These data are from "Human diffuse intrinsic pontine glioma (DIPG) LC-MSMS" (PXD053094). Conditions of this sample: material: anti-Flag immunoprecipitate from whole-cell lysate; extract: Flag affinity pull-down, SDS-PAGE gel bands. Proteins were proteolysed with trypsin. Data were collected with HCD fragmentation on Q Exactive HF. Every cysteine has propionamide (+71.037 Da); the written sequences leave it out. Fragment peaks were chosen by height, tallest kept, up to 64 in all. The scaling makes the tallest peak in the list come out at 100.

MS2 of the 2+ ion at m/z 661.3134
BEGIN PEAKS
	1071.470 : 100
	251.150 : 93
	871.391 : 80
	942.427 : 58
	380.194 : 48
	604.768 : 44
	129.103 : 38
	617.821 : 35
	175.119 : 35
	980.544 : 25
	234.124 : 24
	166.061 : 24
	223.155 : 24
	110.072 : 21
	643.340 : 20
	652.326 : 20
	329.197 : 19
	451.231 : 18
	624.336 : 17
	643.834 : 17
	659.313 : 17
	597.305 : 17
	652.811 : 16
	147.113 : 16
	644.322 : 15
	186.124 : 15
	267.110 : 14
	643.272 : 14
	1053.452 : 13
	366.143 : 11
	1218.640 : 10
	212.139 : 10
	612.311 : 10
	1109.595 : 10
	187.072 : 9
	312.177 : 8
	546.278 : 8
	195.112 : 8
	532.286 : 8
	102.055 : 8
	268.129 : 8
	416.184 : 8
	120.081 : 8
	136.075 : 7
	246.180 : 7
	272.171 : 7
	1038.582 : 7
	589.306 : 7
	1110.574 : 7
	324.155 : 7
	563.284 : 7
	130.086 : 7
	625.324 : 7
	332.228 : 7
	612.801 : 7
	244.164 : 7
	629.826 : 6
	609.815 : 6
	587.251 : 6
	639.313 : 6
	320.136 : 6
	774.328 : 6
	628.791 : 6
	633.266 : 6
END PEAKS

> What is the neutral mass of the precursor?
Neutral mass: 1320.612 Da; formula: (m/z − 1.00728) × 2.

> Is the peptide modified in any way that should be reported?
No, there is none to report.

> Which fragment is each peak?
mz,ion
102.055,imm E
110.072,imm H
175.119,y1
187.072,int. EG
223.155,a2
251.150,b2
267.110,int. HE
272.171,y2
329.197,y3
380.194,b3
451.231,b4
604.768,y11^2
659.313,y6
871.391,y8
942.427,y9
1053.452,y10-H2O
1071.470,y10

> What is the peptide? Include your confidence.
LHEAPDNSEGPR
Confidence: almost certain

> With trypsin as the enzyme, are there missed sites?
None were missed.

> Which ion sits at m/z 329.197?
m/z 329.197 is assigned as y3, that is, the last 3 residues (GPR), charge 1+.

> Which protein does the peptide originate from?
Microtubule cross-linking factor 2 (MTCL2, O94964), residues 694 to 705.

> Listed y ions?
y1, y2, y3, y6, y8, y9, y10 and y11.